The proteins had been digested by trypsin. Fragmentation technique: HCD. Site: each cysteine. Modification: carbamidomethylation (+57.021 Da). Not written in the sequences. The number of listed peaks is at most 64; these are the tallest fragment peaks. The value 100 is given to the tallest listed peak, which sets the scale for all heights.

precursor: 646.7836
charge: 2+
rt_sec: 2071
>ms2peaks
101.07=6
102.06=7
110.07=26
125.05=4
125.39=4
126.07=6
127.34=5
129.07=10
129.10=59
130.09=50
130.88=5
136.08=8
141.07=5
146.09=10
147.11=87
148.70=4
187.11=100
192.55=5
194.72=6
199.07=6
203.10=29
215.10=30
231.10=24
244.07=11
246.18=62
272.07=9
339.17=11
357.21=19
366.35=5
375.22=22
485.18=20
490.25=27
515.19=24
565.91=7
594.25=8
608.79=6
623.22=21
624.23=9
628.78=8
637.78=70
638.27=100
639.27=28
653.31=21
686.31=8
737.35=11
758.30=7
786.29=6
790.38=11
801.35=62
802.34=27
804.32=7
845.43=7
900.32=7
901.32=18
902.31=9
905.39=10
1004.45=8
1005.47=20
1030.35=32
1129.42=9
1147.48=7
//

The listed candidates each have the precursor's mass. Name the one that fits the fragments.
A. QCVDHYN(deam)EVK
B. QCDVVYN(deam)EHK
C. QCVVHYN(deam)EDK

A, which is QCVDHYN(deam)EVK.

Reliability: confident, 99%
Peak labels:
147.11 y1
246.18 y2
375.22 y3
490.25 y4
653.31 y5
790.38 y6
129.10 y1-H2O
130.09 y1-NH3
357.21 y3-H2O
1147.48 y9-NH3
272.07 b2-NH3
485.18 b4-H2O
623.22 b5-NH3
786.29 b6-NH3
901.32 b7-NH3
1030.35 b8-NH3
515.19 b8-H2O++
1129.42 b9-NH3
101.07 a1
637.78 p-H2O++
638.27 p-NH3++
187.11 int. VD-CO
215.10 int. VD
102.06 E immonium
110.07 H immonium
136.08 Y immonium